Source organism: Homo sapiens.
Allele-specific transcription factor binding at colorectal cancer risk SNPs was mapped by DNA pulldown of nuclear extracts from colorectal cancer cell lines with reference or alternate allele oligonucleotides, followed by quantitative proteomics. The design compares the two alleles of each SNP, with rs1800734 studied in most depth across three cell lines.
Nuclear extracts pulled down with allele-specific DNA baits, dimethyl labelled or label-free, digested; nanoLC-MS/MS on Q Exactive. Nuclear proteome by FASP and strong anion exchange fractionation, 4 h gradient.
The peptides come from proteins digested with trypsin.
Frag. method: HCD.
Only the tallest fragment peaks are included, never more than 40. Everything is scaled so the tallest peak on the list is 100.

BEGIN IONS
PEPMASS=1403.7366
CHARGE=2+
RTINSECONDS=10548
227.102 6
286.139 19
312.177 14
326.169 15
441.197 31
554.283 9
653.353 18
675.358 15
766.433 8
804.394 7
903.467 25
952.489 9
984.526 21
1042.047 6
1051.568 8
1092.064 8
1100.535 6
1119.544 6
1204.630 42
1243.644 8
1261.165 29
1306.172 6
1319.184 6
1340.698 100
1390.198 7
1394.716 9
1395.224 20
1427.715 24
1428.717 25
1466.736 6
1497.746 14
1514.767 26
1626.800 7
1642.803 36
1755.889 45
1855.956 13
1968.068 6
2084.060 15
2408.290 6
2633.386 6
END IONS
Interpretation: GLDIPEVDLVIQSSPPKDVESYIHR
Match confidence: almost certain, 99%
Mods: none
Elemental formula: C125H200N32O41
Precursor error: +1.3 ppm
Explained intensity: 86%
Bonds covered: 15 of 24
Protein match: Nucleolar RNA helicase 2 (DDX21, Q9NR30)
Protein positions: 500-524
Organism: Homo sapiens
Residues whose order the peaks leave open: G1-D3, P5-V7, P16-D18, S21-I23, H24-R25
Explained peaks: 312.18 (y2+) | 675.36 (y5+) | 804.39 (y6+) | 903.47 (y7+) | 1243.64 (y10+) | 1340.70 (y11+) | 1427.72 (y12+) | 1514.77 (y13+) | 1642.80 (y14+) | 1755.89 (y15+) | 1968.07 (y17+) | 984.53 (y17++) | 1042.05 (y18++) | 2408.29 (y21+) | 1204.63 (y21++) | 1261.17 (y22++) | 286.14 (b3+) | 952.49 (b9+) | 1051.57 (b10+) | 1497.75 (y13-NH3+) | 1394.72 (parent-H2O++) | 1395.22 (parent-NH3++) | 227.10 (PE internal) | 326.17 (DIP internal) | 441.20 (PEVD internal) | 554.28 (PEVDL internal) | 653.35 (PEVDLV internal) | 1428.72 (y12+ isotope)